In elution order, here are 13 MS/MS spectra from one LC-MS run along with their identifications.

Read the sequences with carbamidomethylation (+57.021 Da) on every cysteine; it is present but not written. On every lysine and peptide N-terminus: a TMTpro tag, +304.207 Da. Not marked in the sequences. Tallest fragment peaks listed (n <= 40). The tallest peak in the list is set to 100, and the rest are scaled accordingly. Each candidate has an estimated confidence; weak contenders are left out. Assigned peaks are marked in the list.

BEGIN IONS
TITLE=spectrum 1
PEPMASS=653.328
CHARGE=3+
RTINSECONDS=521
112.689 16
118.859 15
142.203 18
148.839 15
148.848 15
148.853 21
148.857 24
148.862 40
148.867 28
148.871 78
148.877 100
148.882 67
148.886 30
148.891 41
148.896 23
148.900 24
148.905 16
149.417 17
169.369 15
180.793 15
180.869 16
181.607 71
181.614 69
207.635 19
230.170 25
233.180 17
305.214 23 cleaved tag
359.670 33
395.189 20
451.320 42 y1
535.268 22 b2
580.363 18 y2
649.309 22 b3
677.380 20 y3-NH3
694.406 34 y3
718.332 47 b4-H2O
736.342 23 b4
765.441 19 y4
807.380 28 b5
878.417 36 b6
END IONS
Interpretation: DDNSAANNSANEK [99%]
Modified residues: only the fixed ones
Order not shown by the fragments: D1-D2, N7-S9

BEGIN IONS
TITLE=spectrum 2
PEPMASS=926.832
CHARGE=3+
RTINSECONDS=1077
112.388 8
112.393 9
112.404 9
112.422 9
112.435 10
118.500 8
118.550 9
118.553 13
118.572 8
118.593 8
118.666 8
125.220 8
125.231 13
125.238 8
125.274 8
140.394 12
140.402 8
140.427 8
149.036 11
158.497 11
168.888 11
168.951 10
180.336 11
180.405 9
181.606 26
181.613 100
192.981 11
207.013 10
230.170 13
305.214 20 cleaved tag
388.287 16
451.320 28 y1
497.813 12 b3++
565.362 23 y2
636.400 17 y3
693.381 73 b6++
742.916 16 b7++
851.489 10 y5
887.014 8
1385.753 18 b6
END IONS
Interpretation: KQEEFDVANNGSSQANK [90%]
Modified residues: only the fixed ones
Order not shown by the fragments: K1-E3, E4-D6, A8-S12, S13-Q14

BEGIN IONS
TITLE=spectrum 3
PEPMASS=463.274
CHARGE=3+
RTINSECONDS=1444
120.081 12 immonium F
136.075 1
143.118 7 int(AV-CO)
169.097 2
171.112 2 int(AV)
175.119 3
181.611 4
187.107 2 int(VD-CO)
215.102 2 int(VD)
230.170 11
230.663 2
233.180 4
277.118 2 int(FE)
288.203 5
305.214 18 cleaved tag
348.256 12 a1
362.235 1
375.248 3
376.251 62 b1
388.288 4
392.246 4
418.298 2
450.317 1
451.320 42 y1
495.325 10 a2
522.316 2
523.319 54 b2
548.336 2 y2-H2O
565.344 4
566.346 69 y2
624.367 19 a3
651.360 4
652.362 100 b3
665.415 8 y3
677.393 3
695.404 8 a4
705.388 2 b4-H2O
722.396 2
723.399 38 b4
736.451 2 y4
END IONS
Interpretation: AFEAVDK [99%]
Modified residues: only the fixed ones
Order not shown by the fragments: none

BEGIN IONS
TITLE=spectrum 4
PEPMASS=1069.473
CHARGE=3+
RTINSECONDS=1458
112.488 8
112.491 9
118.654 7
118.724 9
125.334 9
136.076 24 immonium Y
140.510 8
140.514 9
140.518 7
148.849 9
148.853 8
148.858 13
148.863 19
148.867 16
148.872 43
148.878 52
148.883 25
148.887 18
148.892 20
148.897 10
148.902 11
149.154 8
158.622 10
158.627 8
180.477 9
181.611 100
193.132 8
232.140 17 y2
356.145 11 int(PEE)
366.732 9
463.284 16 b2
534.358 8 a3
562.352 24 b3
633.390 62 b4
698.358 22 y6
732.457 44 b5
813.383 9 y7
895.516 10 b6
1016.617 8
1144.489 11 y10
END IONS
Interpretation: SAVAVYSYSCEGPEEESEDDSHLEGR [90%]
Modified residues: only the fixed ones
Order not shown by the fragments: S1-A2, S7-E16, S17-D19, S21-E24, G25-R26

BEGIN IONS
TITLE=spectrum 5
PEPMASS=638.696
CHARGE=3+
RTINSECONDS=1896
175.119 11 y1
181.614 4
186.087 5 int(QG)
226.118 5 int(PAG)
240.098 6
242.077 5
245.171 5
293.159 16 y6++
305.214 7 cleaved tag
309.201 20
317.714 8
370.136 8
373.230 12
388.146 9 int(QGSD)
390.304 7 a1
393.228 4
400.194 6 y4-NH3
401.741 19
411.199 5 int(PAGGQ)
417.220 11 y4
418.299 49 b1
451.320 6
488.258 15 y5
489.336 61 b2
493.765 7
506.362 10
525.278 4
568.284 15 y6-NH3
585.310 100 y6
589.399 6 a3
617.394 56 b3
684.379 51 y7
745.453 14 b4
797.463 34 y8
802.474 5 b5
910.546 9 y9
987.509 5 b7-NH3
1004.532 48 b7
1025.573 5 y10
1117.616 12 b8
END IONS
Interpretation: LAQQGSDLIVPAGGQR [99%]
Modified residues: only the fixed ones
Order not shown by the fragments: G13-Q15

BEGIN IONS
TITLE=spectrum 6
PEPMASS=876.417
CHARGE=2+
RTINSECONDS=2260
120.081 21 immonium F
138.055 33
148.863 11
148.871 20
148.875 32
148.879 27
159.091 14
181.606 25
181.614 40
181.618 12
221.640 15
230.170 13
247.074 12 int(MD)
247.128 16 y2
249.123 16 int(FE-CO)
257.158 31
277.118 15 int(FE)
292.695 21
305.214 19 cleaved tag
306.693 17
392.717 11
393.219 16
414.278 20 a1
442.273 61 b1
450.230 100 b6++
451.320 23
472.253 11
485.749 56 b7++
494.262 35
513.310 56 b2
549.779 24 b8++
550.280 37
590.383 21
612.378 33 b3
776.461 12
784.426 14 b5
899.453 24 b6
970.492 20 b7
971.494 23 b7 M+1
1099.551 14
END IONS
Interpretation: HAVGDDAQFEMDI [99%]
Modified residues: only the fixed ones
Order not shown by the fragments: G4-D5, F9-M11, D12-I13

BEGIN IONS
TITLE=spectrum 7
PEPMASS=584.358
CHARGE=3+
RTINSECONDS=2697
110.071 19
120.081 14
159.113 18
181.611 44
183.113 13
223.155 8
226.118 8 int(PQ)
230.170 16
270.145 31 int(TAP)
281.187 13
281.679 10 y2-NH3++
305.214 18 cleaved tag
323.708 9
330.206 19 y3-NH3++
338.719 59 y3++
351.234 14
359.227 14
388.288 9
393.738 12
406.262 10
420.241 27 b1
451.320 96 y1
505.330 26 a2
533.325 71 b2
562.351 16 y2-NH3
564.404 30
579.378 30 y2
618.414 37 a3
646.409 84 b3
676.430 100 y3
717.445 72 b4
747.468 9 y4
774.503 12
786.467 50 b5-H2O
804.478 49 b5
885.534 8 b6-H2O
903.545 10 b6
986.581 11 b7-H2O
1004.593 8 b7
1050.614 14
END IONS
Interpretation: DLLASVTAPQK [99%]
Modified residues: only the fixed ones
Order not shown by the fragments: none

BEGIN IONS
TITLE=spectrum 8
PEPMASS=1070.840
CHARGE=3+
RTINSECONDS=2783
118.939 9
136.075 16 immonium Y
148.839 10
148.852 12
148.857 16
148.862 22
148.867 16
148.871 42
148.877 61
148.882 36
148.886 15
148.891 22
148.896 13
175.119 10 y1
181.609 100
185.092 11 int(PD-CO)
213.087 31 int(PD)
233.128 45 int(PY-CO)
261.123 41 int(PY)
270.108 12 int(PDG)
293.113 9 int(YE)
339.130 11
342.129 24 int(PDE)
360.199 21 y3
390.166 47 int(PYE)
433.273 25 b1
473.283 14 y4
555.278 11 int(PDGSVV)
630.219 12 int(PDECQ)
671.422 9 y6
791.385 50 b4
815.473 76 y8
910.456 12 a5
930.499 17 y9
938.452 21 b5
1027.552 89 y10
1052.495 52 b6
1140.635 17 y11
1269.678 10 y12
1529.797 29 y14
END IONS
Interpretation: QENDFNPDECQPYELPDGSVVINAR [99%]
Modified residues: only the fixed ones
Order not shown by the fragments: E2-D4, P7-Q11, P12-Y13, G18-S19, N23-A24

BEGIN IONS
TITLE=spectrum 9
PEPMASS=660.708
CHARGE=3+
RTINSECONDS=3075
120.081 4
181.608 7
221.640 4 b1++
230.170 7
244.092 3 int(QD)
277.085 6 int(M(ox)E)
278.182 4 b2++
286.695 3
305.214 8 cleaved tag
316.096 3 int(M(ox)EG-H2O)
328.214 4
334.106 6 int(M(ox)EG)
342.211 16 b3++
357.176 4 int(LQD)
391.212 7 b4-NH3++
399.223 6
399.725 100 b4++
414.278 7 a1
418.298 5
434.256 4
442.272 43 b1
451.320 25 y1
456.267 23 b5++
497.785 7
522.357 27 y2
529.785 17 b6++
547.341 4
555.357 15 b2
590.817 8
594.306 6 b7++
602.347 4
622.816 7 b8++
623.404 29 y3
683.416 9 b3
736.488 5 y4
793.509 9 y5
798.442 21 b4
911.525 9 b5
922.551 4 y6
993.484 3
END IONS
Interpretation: HLQDLM(ox)EGLTAK [99%]
Modified residues: oxidation on M6
Order not shown by the fragments: none

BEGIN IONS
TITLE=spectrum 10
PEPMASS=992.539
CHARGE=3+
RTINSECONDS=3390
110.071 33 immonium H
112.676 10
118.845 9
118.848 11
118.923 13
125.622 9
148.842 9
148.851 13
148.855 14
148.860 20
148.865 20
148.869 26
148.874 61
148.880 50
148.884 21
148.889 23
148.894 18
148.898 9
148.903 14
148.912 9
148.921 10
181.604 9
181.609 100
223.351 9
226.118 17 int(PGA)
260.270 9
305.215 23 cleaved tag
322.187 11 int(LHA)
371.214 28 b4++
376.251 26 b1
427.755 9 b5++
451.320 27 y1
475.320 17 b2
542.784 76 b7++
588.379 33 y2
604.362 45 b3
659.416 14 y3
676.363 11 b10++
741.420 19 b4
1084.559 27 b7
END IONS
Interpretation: AVEHLDDLPGALSELSDLHAHK [90%]
Modified residues: only the fixed ones
Order not shown by the fragments: L8-G10, A11-H19

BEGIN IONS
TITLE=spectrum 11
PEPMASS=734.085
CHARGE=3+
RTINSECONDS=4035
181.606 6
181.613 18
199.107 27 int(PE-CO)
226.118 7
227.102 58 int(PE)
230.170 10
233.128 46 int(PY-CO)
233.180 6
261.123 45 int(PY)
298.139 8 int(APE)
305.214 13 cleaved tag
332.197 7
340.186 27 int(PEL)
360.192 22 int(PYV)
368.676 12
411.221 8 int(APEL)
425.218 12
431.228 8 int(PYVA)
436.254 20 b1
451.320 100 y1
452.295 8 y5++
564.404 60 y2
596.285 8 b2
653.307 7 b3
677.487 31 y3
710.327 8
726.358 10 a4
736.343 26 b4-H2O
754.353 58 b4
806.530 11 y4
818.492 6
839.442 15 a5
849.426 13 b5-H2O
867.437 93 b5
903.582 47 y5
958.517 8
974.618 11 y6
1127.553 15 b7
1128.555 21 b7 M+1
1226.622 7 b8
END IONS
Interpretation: MCGTLPYVAPELLK [99%]
Modified residues: only the fixed ones
Order not shown by the fragments: P6-Y7

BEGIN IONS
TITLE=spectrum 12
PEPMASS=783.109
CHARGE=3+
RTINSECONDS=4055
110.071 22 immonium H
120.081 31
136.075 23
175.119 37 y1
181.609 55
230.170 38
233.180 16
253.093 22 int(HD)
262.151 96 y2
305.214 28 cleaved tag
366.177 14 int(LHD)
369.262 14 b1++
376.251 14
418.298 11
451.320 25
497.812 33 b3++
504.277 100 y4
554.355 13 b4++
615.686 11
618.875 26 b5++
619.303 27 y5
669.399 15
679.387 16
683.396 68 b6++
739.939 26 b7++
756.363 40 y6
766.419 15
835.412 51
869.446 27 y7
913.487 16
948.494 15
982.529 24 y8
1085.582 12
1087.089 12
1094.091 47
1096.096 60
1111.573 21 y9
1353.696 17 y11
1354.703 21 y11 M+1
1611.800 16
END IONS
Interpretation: KQELEEILHDLESR [99%]
Modified residues: only the fixed ones
Order not shown by the fragments: Q2-E3, L11-E12

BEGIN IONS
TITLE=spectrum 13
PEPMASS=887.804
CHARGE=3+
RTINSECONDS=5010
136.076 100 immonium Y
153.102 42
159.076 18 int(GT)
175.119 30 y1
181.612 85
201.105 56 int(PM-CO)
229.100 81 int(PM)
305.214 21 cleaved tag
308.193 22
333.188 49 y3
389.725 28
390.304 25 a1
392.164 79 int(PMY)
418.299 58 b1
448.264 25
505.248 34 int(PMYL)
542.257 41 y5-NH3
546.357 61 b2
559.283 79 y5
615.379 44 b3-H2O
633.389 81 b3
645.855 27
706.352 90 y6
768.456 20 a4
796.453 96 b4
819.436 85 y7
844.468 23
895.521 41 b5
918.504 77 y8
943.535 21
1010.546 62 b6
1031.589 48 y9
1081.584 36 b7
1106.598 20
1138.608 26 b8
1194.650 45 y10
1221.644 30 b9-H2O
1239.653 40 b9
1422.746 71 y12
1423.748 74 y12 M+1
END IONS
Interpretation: LQSYVDAGTPMYLVIFPEGTR [99%]
Modified residues: only the fixed ones
Order not shown by the fragments: P10-M11, P17-E18, G19-T20

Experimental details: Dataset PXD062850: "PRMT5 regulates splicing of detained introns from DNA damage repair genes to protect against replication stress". Species: Homo sapiens. Experimental condition: material: Merkel cell carcinoma cells. The protease here was trypsin. MS instrument: Orbitrap Eclipse | fragmentation: HCD.